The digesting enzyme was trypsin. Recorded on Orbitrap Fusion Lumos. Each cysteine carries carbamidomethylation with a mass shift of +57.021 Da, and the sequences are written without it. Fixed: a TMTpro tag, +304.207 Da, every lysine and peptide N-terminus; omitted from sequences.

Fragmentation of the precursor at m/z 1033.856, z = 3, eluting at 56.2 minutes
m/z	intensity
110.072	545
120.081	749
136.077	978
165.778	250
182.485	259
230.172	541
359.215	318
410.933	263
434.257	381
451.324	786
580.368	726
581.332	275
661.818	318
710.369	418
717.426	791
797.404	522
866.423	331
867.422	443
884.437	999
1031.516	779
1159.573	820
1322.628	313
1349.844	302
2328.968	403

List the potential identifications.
{"EFESSFQYYLENNWLQHEK": "99%"}

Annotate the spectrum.
y1	451.32
y2	580.37
y3	717.43
y3(2+)	359.22
b1	434.26
b2	581.33
b3	710.37
b4	797.40
b5	884.44
b6	1031.52
b7	1159.57
b8	1322.63
b5-18	866.42
immonium H	110.07
immonium F	120.08
immonium Y	136.08

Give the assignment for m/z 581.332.
mz=581.332; ion=b2; description=the first 2 residues (EF), charge 1+

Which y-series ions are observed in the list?
y1, y2 and y3.